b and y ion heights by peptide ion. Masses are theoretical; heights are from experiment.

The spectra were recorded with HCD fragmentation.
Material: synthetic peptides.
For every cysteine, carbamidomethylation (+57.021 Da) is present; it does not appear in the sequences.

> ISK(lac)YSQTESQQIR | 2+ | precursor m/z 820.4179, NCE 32
1526.745 / 4 (y12)
1439.713 / 2 (y11)
1239.596 / 85 (y10)
1224.574 / 1 (b10)
1096.516 / 1 (b9)
1076.533 / 100 (y9)
989.501 / 29 (y8)
861.442 / 71 (y7)
779.393 / 4 (b6)
763.876 / 2 (y12^2)
760.395 / 19 (y6)
720.360 / 3 (y11^2)
631.352 / 37 (y5)
620.302 / 1 (y10^2)
564.303 / 8 (b4)
544.320 / 8 (y4)
416.262 / 14 (y3)
401.239 / 32 (b3)
288.203 / 14 (y2)
201.123 / 10 (b2)
175.119 / 31 (y1)

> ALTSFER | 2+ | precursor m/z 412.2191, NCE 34
752.394 / 4 (y6)
639.310 / 100 (y5)
538.262 / 41 (y4)
451.230 / 19 (y3)
304.162 / 8 (y2)
286.176 / 1 (b3)
185.128 / 22 (b2)
175.119 / 37 (y1)

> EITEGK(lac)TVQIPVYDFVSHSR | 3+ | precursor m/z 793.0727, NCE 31
1647.849 / 2 (y14)
1546.801 / 1 (y13)
1447.733 / 19 (y12)
1319.674 / 13 (y11)
1206.590 / 100 (y10)
1171.620 / 1 (b10)
1109.537 / 8 (y9)
1058.536 / 13 (b9)
1058.533 / 13 (b18^2)
1010.469 / 22 (y8)
952.997 / 2 (y16^2)
946.488 / 17 (b16^2)
930.478 / 7 (b8)
924.486 / 9 (y15^2)
847.406 / 17 (y7)
831.409 / 5 (b7)
823.420 / 3 (b14^2)
773.904 / 3 (y13^2)
732.379 / 23 (y6)
730.362 / 3 (b6)
660.341 / 14 (y11^2)
603.799 / 37 (y10^2)
586.314 / 11 (b10^2)
585.310 / 3 (y5)
555.272 / 4 (y9^2)
530.246 / 1 (b5)
505.738 / 3 (y8^2)
486.242 / 20 (y4)
473.224 / 8 (b4)
399.210 / 23 (y3)
366.693 / 6 (y6^2)
344.182 / 13 (b3)
243.134 / 32 (b2)
175.119 / 81 (y1)

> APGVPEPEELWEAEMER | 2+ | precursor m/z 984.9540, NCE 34
1644.721 / 100 (y13)
1547.668 / 8 (y12)
1418.626 / 60 (y11)
1321.573 / 5 (y10)
1192.530 / 14 (y9)
1063.488 / 19 (y8)
950.404 / 24 (y7)
764.324 / 11 (y6)
709.816 / 15 (y11^2)
635.282 / 16 (y5)
564.245 / 5 (y4)
435.202 / 8 (y3)
422.240 / 5 (b5)
325.187 / 46 (b4)
226.119 / 74 (b3)
175.119 / 25 (y1)
169.097 / 24 (b2)

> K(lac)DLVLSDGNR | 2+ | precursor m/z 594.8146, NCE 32
988.506 / 29 (y9)
873.479 / 41 (y8)
843.446 / 1 (b7)
760.395 / 51 (y7)
728.419 / 1 (b6)
661.326 / 100 (y6)
641.387 / 2 (b5)
548.242 / 50 (y5)
528.303 / 14 (b4)
461.210 / 12 (y4)
429.234 / 80 (b3)
346.183 / 31 (y3)
331.167 / 2 (y6^2)
316.150 / 61 (b2)
289.162 / 4 (y2)
175.119 / 19 (y1)

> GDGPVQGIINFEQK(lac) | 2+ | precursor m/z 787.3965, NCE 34
1247.663 / 6 (y10)
1148.595 / 23 (y9)
1020.536 / 100 (y8)
963.515 / 16 (y7)
850.430 / 39 (y6)
737.346 / 37 (y5)
624.335 / 9 (y10^2)
623.304 / 15 (y4)
554.257 / 7 (b6)
482.261 / 5 (y7^2)
476.235 / 23 (y3)
426.198 / 25 (b5)
347.193 / 28 (y2)
327.130 / 10 (b4)
230.077 / 8 (b3)
173.056 / 5 (b2)

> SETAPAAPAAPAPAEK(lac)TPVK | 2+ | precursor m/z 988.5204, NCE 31
1658.911 / 1 (y17)
1587.874 / 14 (y16)
1490.821 / 3 (y15)
1419.784 / 11 (y14)
1348.747 / 100 (y13)
1251.694 / 10 (y12)
1180.657 / 18 (y11)
1109.620 / 78 (y10)
1012.567 / 3 (y9)
941.530 / 22 (y8)
867.421 / 2 (b10)
844.477 / 2 (y7)
829.959 / 1 (y17^2)
796.384 / 1 (b9)
794.441 / 13 (y16^2)
773.440 / 2 (y6)
725.346 / 1 (b8)
710.396 / 7 (y14^2)
674.877 / 17 (y13^2)
644.398 / 7 (y5)
628.294 / 23 (b7)
590.832 / 3 (y11^2)
557.257 / 19 (b6)
555.314 / 7 (y10^2)
486.219 / 5 (b5)
444.282 / 4 (y4)
389.167 / 11 (b4)
343.234 / 10 (y3)
318.130 / 20 (b3)
246.181 / 1 (y2)
217.082 / 16 (b2)
147.113 / 4 (y1)

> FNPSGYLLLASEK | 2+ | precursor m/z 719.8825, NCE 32
1177.646 / 100 (y11)
1080.594 / 48 (y10)
1076.578 / 4 (b10)
993.562 / 80 (y9)
936.540 / 19 (y8)
892.456 / 2 (b8)
773.477 / 30 (y7)
660.393 / 37 (y6)
589.327 / 68 (y11^2)
547.309 / 36 (y5)
434.225 / 33 (y4)
363.187 / 39 (y3)
262.119 / 51 (b2)
147.113 / 27 (y1)

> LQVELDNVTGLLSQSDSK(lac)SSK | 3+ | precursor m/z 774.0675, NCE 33
1409.712 / 7 (y13)
1308.664 / 7 (y12)
1182.636 / 7 (b11)
1138.559 / 41 (y10)
1069.552 / 20 (b10)
1025.475 / 100 (y9)
938.443 / 33 (y8)
911.483 / 15 (b8)
812.415 / 38 (b7)
810.384 / 82 (y7)
723.352 / 27 (y6)
698.372 / 9 (b6)
626.325 / 13 (y11^2)
608.325 / 32 (y5)
583.345 / 11 (b5)
521.293 / 12 (y4)
470.261 / 23 (b4)
341.218 / 19 (b3)
321.177 / 36 (y3)
242.150 / 80 (b2)
234.145 / 15 (y2)
147.113 / 39 (y1)